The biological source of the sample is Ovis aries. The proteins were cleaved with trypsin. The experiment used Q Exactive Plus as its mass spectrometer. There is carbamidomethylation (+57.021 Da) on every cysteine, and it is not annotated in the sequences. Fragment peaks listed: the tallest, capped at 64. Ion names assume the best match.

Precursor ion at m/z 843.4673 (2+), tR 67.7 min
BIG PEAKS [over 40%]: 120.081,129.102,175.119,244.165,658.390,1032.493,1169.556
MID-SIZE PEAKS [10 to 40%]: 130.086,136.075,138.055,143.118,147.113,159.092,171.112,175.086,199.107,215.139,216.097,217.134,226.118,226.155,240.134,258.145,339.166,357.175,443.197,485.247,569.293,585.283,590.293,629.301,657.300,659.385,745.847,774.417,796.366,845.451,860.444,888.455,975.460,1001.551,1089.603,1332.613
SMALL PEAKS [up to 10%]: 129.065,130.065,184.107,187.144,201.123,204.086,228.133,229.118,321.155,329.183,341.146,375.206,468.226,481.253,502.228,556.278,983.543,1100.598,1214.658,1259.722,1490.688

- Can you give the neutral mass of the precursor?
  1684.920 Da; that is (m/z − 1.00728) times 2.

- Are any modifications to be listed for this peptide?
  None to report.

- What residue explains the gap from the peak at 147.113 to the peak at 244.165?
  That is a gap of 97.052, so it matches proline (P) (residue mass 97.053).

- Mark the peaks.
  129.102: y(1)-H2O | 130.086: y(1)-NH3 | 147.113: y(1) | 226.155: y(2)-H2O | 240.134: b(2)-H2O | 244.165: y(2) | 258.145: b(2) | 375.206: y(3) | 569.293: b(5)-NH3 | 590.293: y(5) | 774.417: y(7) | 888.455: y(8) | 983.543: b(9) | 1001.551: y(9) | 1100.598: y(10) | 1214.658: y(11)

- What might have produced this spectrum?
  KETLNVLNALSQMPK (confidence 99%)

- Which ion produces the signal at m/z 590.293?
  m/z 590.293 is labelled y(5), which refers to the last 5 residues (SQMPK), charge 1+.

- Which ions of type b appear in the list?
  b2 and b9.

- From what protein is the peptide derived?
  Fibronectin type III domain containing 8 (FNDC8, A0AC11C2K9), residues 19 to 33.

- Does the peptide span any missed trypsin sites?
  Missed cleavage count: 1; located after K1.